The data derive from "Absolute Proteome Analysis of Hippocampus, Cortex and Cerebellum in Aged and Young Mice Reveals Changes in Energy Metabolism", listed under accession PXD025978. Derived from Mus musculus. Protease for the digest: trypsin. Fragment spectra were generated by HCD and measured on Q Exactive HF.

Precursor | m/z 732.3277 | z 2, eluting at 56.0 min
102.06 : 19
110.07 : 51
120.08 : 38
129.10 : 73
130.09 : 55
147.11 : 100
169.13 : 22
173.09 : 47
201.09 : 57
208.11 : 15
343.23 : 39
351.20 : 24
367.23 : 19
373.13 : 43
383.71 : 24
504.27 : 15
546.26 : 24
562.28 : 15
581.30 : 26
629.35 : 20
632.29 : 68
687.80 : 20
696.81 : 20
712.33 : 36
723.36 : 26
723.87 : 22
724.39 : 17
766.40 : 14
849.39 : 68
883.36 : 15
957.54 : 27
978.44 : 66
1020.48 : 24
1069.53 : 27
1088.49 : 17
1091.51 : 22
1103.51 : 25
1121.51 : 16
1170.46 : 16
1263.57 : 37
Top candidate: AEGDIEHMTEGFK (99%)
Mods: none
Precursor mass error: +0.7 ppm
Explained intensity: 71%
Cleavages seen: 10 of 12
Neutral mass: 1462.641 Da
Stretches of unproven order: G3-D4, T9-E10
Explained peaks: 147.11 -> y1+; 351.20 -> y3+; 581.30 -> y5+; 712.33 -> y6+; 849.39 -> y7+; 978.44 -> y8+; 1091.51 -> y9+; 546.26 -> y9++; 1263.57 -> y11+; 632.29 -> y11++; 696.81 -> y12++; 201.09 -> b2+; 373.13 -> b4+; 883.36 -> b8+; 1170.46 -> b11+; 129.10 -> y1-H2O+; 130.09 -> y1-NH3+; 687.80 -> y12-H2O++; 173.09 -> a2+; 102.06 -> Imm-E; 110.07 -> Imm-H; 120.08 -> Imm-F